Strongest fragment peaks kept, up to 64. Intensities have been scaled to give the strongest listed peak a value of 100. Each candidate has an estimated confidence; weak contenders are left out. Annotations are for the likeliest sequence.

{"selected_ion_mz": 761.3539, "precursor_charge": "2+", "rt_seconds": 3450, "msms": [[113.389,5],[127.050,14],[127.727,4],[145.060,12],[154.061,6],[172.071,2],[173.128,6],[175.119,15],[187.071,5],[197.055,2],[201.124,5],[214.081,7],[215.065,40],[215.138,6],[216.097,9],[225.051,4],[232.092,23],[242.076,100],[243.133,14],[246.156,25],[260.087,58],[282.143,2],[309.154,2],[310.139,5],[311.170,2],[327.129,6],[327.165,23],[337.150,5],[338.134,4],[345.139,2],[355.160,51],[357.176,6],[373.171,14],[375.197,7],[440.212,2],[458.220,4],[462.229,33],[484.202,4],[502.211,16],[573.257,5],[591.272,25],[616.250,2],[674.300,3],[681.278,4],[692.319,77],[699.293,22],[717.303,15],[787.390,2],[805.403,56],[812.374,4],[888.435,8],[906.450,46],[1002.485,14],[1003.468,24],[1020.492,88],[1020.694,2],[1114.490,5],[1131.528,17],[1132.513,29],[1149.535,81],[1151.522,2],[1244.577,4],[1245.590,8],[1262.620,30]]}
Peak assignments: 242.076: b2-H2O | 1020.492: y9 | 1149.535: y10 | 692.319: y6 | 260.087: b2 | 805.403: y7 | 355.160: b3-H2O | 906.450: y8 | 462.229: y4 | 1262.620: y11 | 1132.513: y10-NH3 | 591.272: y5 | 246.156: y2 | 1003.468: y9-NH3 | 232.092: a2 | 699.293: b6-H2O | 1131.528: y10-H2O | 502.211: b4 | 175.119: y1 | 717.303: b6 | 243.133: int(LE) | 1002.485: y9-H2O | 373.171: b3 | 145.060: a1 | 216.097: int(NT) | 888.435: y8-H2O | 1245.590: y11-NH3 | 375.197: y3 | 327.129: int(ENT-H2O) | 357.176: int(LEN) | 215.138: int(TL) | 173.128: int(SL-CO) | 201.124: int(SL) | 573.257: y5-H2O | 458.220: int(LENT) | 484.202: b4-H2O | 812.374: b7-H2O | 616.250: b5 | 787.390: y7-H2O | 345.139: int(ENT)
Possible sequences:
1. (+57.02)-DSLENTLTESEAR	tentative, 60%
2. D(+57.02)SLENTLTESEAR	doubtful, 10%
The peaks do not settle the modification site.
Measured neutral mass: 1520.693 Da

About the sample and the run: Species: Homo sapiens. Hair shafts were rinsed and heated overnight in sodium dodecanoate buffer with dithioerythritol, alkylated with iodoacetamide, and detergent was removed by ethyl acetate extraction; trypsin digestion; nanoLC-MS/MS on a Q Exactive Orbitrap. Protease for the digest: trypsin. Instrument used: Q Exactive. Fragmentation used: HCD.